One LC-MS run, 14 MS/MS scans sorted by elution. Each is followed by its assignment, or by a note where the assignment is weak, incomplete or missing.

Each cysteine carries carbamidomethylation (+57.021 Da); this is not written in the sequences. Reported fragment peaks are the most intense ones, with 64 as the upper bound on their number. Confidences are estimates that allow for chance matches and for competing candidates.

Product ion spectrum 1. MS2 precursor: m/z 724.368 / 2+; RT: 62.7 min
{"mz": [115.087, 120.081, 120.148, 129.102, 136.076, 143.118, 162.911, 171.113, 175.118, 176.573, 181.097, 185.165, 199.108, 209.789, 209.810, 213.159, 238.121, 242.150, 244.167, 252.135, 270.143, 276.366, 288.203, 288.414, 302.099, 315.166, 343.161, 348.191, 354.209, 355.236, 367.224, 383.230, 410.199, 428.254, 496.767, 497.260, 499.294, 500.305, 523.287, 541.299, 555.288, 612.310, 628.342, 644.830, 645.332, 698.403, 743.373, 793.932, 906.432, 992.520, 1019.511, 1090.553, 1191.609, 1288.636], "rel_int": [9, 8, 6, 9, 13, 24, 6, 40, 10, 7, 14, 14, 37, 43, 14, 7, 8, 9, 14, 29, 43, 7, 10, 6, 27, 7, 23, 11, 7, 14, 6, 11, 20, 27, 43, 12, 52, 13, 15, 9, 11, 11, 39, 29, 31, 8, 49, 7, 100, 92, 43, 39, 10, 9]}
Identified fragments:
136.076	imm(Y)
175.118	y1
238.121	b3-H2O
252.135	internal PTA-H2O
270.143	internal PTA
348.191	internal AIY
383.230	internal PTAI
410.199	b5-H2O
499.294	y4
523.287	b6-H2O
541.299	b6
628.342	y5
644.830	y11++
645.332	y11++ isotope
743.373	y6
906.432	y7
1019.511	y8
1090.553	y9
1191.609	y10
1288.636	y11
First choice: GTPTAIYDEPLNR as its M+1 isotope
Chance of being right: 99%
Also possible: none close
Calculated mass: 1445.7151 Da; Intensity explained: 49%; Cleavages seen: 9 of 12; Observed mass: 1446.721 Da (M+1 peak)

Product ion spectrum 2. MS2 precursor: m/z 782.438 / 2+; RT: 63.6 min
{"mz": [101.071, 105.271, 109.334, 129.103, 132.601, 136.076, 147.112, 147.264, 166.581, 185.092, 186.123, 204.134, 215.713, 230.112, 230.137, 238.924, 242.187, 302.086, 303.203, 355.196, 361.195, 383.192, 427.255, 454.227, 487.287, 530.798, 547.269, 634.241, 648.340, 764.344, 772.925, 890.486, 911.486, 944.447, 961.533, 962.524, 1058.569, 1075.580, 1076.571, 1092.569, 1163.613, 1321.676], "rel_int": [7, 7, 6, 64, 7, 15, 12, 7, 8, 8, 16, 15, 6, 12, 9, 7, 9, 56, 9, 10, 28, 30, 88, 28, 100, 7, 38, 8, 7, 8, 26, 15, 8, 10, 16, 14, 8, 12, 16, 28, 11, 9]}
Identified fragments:
101.071	imm(Q)
129.103	y1-H2O
136.076	imm(Y)
147.112	y1
186.123	y2-H2O
204.134	y2
242.187	b2
303.203	y3
487.287	y5
648.340	b6
772.925	p-NH3++
1075.580	b10
First choice: KLYAGDQVSIPSVGK as its M+2 isotope
Chance of being right: 90%
Also possible: none close
Calculated mass: 1560.8512 Da; Intensity explained: 36%; Cleavages seen: 6 of 14; Observed mass: 1562.861 Da (M+2 peak)

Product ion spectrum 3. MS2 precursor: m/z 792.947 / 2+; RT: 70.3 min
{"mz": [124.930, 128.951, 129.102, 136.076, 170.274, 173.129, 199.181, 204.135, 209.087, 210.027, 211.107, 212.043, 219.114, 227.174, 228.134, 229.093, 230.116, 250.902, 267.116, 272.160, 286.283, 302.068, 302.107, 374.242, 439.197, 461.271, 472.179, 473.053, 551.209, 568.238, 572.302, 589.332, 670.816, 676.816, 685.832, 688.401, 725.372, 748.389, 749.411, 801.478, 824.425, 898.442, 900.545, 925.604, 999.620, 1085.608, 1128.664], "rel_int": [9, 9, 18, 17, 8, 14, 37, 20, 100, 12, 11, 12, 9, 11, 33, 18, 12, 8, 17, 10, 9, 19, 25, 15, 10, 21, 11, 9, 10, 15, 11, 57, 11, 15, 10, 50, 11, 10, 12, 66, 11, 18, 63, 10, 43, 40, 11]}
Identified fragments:
129.102	y1-H2O
204.135	y2
211.107	b2-NH3
228.134	b2
229.093	internal NN
374.242	y4
439.197	b4-NH3
461.271	y5
472.179	internal NNNE
568.238	b5-NH3
572.302	y6-NH3
589.332	y6
688.401	y7
801.478	y8
900.545	y9
999.620	y10
1128.664	y11
First choice: INNNEVVLVQSGIGK as its M+1 isotope
Chance of being right: 98%
Also possible: none close
Calculated mass: 1582.8679 Da; Intensity explained: 48%; Cleavages seen: 10 of 14; Observed mass: 1583.879 Da (M+1 peak)

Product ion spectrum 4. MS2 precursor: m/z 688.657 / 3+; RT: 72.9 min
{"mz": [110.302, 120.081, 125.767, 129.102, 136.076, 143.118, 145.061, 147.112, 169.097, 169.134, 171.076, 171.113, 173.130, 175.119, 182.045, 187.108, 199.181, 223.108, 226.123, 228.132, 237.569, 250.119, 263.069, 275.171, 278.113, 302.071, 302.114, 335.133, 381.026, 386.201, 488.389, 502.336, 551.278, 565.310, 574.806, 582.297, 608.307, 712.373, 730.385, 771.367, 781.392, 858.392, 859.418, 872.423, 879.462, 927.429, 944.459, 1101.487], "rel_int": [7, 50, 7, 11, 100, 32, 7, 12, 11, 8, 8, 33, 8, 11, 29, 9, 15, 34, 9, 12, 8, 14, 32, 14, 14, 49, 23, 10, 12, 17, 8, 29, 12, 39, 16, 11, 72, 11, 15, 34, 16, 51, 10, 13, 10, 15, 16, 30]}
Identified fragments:
120.081	imm(F)
129.102	y1-H2O
136.076	imm(Y)
147.112	y1
169.097	b2-H2O
187.108	b2
275.171	y2
386.201	y3-H2O
551.278	y4
565.310	b5
608.307	y5
712.373	b6
771.367	y6
781.392	b7-H2O
858.392	y7
944.459	b8-H2O
1101.487	y10
First choice: VSQHIFSYN(deam)GASYGFEQK as its M+1 isotope
Chance of being right: 90%
Also possible: none close
Calculated mass: 2061.9432 Da; Intensity explained: 50%; Cleavages seen: 10 of 17; Observed mass: 2062.949 Da (M+1 peak)

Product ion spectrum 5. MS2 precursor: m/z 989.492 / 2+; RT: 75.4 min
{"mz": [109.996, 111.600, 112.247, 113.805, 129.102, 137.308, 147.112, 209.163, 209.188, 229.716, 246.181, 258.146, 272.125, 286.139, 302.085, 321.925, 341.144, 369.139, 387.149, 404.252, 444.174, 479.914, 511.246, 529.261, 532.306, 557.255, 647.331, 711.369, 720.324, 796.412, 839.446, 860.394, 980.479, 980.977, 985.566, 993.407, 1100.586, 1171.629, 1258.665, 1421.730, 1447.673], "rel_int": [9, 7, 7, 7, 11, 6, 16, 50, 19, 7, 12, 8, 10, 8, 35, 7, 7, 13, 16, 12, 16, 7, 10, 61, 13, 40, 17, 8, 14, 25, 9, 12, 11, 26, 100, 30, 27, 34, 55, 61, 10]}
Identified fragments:
129.102	y1-H2O
147.112	y1
246.181	y2
258.146	internal SAV
272.125	b3
286.139	internal DGI
369.139	b4-H2O
387.149	b4
404.252	y4
444.174	b5
529.261	a6
532.306	y5
557.255	b6
647.331	y6
711.369	y13++
720.324	b7
796.412	y15++
860.394	b9-H2O
980.479	p-H2O++
980.977	p-NH3++
985.566	y9
993.407	b10
1100.586	y10
1171.629	y11
1258.665	y12
1421.730	y13
First choice: N(deam)GVDGIYSADPLKDQSAVK
Chance of being right: 98%
Also possible: none close
Calculated mass: 1976.9691 Da; Intensity explained: 77%; Cleavages seen: 13 of 18; Observed mass: 1976.969 Da

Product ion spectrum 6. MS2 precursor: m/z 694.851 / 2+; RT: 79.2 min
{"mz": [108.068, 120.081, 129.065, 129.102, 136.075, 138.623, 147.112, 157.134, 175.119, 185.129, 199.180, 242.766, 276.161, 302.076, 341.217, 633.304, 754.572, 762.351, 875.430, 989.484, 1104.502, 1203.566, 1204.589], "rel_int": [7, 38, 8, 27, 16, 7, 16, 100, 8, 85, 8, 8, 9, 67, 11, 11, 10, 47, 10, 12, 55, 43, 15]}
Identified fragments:
129.102	y1-H2O
147.112	y1
157.134	a2
185.129	b2
633.304	y5
762.351	y6
875.430	y7
989.484	y8
1104.502	y9
1203.566	y10
First choice: AIVDNIEEEVEK as its M+1 isotope
Chance of being right: 99%
Also possible: none close
Calculated mass: 1386.6878 Da; Intensity explained: 66%; Cleavages seen: 7 of 11; Observed mass: 1387.687 Da (M+1 peak)

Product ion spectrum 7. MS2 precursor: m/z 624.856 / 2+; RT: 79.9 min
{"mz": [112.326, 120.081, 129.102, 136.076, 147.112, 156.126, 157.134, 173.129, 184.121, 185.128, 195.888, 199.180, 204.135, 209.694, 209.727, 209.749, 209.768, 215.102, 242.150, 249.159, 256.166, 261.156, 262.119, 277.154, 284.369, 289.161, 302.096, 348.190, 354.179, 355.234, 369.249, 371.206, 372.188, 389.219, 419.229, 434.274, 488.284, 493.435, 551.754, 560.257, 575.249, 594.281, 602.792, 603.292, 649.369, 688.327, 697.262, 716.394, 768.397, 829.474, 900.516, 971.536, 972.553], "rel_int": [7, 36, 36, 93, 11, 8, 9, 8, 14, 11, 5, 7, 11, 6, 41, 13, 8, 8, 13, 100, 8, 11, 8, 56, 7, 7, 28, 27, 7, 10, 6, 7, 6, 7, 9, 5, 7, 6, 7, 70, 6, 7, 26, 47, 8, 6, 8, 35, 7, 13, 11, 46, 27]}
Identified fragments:
129.102	y1-H2O
136.076	imm(Y)
147.112	y1
157.134	internal LA-CO
185.128	internal LA
215.102	internal DV
249.159	a2
256.166	internal LAA
261.156	y2
277.154	b2
348.190	b3
369.249	internal LAAL
371.206	y3-H2O
372.188	y3-NH3
389.219	y3
419.229	b4
488.284	y4
716.394	y6
829.474	y7
900.516	y8
971.536	y9
First choice: YLAALIDVQNK as its M+1 isotope
Chance of being right: 99%
Also possible: none close
Calculated mass: 1246.6921 Da; Intensity explained: 52%; Cleavages seen: 8 of 10; Observed mass: 1247.697 Da (M+1 peak)

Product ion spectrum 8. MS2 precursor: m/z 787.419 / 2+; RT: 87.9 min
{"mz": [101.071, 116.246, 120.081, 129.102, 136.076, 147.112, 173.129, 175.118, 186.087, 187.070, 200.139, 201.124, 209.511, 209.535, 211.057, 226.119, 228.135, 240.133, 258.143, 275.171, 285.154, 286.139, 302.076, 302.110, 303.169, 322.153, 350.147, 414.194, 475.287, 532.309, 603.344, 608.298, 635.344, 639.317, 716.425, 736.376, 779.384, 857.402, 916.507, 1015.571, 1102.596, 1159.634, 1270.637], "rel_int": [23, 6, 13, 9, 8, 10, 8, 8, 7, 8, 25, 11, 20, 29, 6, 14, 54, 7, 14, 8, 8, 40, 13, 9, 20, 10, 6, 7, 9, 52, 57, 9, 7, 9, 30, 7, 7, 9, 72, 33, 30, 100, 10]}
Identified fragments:
101.071	imm(Q)
129.102	y1-H2O
147.112	y1
173.129	internal SL-CO
186.087	internal QG
187.070	b2
200.139	internal VQ-CO
201.124	internal SL
228.135	internal VQ
258.143	a3
275.171	y2
285.154	internal VQG
286.139	b3
414.194	b4
475.287	y4
532.309	y5
603.344	y6
635.344	y13-H2O++
639.317	b7-H2O
716.425	y7
857.402	b9
916.507	y9
1015.571	y10
1102.596	y11
1159.634	y12
First choice: ADVQGSVEALAGSLQK as its M+1 isotope
Chance of being right: 99%
Also possible: none close
Calculated mass: 1571.8155 Da; Intensity explained: 76%; Cleavages seen: 12 of 15; Observed mass: 1572.823 Da (M+1 peak)

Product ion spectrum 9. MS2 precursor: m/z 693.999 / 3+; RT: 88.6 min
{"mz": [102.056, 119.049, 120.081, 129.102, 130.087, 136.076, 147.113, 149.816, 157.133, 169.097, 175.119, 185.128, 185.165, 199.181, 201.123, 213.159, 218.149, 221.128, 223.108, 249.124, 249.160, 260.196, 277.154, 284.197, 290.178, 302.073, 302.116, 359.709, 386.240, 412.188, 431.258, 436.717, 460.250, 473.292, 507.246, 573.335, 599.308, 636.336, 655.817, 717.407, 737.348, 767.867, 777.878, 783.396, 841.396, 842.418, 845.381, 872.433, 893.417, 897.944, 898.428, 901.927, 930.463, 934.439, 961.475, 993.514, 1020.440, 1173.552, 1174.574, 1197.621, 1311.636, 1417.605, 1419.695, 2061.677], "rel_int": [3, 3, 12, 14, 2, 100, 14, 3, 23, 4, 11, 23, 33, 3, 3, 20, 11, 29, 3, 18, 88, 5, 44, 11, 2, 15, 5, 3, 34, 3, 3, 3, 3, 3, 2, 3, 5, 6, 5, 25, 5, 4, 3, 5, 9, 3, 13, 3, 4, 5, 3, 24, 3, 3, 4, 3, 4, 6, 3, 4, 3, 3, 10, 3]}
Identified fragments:
102.056	imm(E)
120.081	imm(F)
129.102	y1-H2O
130.087	y1-NH3
136.076	imm(Y)
147.113	y1
169.097	internal PA
201.123	y2-NH3
218.149	y2
249.160	a2
277.154	b2
386.240	y4
636.336	y6
655.817	y11++
737.348	y12++
783.396	y7
845.381	y14++
893.417	y15-NH3++
901.927	y15++
930.463	y8
1173.552	y10
First choice: YLLSEYHDQFFSYPAAK as its M+1 isotope
Chance of being right: 99%
Also possible: none close
Calculated mass: 2077.9785 Da; Intensity explained: 55%; Cleavages seen: 11 of 16; Observed mass: 2078.975 Da (M+1 peak)

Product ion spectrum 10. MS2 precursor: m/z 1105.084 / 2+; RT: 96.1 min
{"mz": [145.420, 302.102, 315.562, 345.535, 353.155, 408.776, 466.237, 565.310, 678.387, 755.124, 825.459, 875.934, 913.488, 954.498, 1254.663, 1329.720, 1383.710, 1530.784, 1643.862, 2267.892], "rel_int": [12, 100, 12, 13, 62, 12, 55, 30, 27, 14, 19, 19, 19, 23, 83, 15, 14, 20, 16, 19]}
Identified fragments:
353.155	b3
466.237	b4
565.310	b5
678.387	b6
825.459	b7
913.488	y9
954.498	b8
1254.663	y12
1383.710	y13
1530.784	y14
1643.862	y15
First choice: TNHIVLFEPLMPANTGNIAR as its M+1 isotope
Chance of being right: 90%
Also possible: none close
Calculated mass: 2207.1521 Da; Intensity explained: 63%; Cleavages seen: 7 of 19; Observed mass: 2208.153 Da (M+1 peak)

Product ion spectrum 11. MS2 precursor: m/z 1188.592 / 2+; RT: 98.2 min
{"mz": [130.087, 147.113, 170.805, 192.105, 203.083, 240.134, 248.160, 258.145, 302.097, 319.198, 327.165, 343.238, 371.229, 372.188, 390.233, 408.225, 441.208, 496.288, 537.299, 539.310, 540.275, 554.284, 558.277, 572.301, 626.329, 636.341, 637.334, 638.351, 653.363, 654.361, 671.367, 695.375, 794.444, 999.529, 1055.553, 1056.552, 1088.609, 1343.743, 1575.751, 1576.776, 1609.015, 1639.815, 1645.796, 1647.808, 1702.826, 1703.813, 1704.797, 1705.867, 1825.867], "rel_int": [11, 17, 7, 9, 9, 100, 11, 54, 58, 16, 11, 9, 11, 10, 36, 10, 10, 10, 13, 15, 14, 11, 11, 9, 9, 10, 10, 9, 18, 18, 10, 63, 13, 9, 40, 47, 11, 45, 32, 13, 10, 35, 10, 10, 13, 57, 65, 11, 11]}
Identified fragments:
130.087	y1-NH3
147.113	y1
240.134	b3-H2O
248.160	y2
258.145	b3
319.198	y3
371.229	b4
390.233	y4
537.299	y5
554.284	b6-H2O
572.301	b6
638.351	y6
653.363	b7-H2O
654.361	b7-H2O isotope
671.367	b7
695.375	y7
794.444	y8
1055.553	y11
1056.552	y11 isotope
1645.796	y17
1702.826	y18
First choice: GTVINSVGAGDSM(ox)IGGFVGTFAATK as its M+3 isotope
Chance of being right: 99%
Also possible: none close
Calculated mass: 2372.1682 Da; Intensity explained: 50%; Cleavages seen: 14 of 24; Observed mass: 2375.169 Da (M+3 peak)

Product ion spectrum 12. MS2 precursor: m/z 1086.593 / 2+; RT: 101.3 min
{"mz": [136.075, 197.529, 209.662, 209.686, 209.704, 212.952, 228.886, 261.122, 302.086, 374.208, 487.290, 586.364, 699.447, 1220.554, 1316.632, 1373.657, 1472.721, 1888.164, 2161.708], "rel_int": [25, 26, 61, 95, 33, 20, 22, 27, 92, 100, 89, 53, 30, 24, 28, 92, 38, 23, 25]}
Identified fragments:
136.075	imm(Y)
261.122	internal PY
374.208	b3
487.290	b4
699.447	b6
1316.632	y12
1373.657	y13
1472.721	y14
First choice: IPYILVVGDQEVASNEVAVR as its M+1 isotope
Chance of being right: 90%
Also possible: none close
Calculated mass: 2170.1634 Da; Intensity explained: 48%; Cleavages seen: 5 of 19; Observed mass: 2171.171 Da (M+1 peak)

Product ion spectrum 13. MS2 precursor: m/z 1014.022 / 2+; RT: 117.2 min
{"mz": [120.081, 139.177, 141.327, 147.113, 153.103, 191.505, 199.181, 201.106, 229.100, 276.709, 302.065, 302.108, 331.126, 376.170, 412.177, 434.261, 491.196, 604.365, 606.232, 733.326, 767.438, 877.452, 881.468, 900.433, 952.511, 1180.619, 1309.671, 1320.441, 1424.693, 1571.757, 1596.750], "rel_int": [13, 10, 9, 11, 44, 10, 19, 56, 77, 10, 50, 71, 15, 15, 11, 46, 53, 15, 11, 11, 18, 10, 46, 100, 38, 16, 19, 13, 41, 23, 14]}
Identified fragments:
120.081	imm(F)
147.113	y1
199.181	a2
201.106	internal PM-CO
229.100	internal PM
376.170	internal PMF
434.261	y4
491.196	internal PMFD
604.365	y6
767.438	y7
881.468	y8
900.433	y16++
952.511	y9
1180.619	y11
1309.671	y12
1424.693	y13
1571.757	y14
First choice: LLPMFDEDLANYGISSLK as its M+1 isotope
Chance of being right: 90%
Also possible: none close
Calculated mass: 2025.0129 Da; Intensity explained: 68%; Cleavages seen: 11 of 17; Observed mass: 2026.029 Da (M+1 peak)

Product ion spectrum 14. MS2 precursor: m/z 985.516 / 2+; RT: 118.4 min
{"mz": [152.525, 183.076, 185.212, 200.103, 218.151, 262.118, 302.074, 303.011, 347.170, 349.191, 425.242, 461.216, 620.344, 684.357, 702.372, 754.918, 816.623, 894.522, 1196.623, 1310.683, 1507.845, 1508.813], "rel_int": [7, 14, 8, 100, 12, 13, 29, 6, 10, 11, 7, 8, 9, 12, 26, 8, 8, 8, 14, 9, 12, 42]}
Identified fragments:
183.076	b2-NH3
200.103	b2
218.151	y2
262.118	internal FN
347.170	b3
349.191	y3
461.216	b4
620.344	y6
1196.623	y11
First choice: AQFNPTLTTNFLGTLMAK as its M+2 isotope
Chance of being right: 65%
Also possible: AQFNPTLTTN(deam)FLGTLMAK as its M+1 isotope - 20%
The extra dalton could be deamidation or an isotope peak.
Observed mass: 1969.017 Da (M+2 peak)

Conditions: Enzymatic digestion was performed using trypsin. MS2 spectra: HCD, acquired on Q Exactive HF.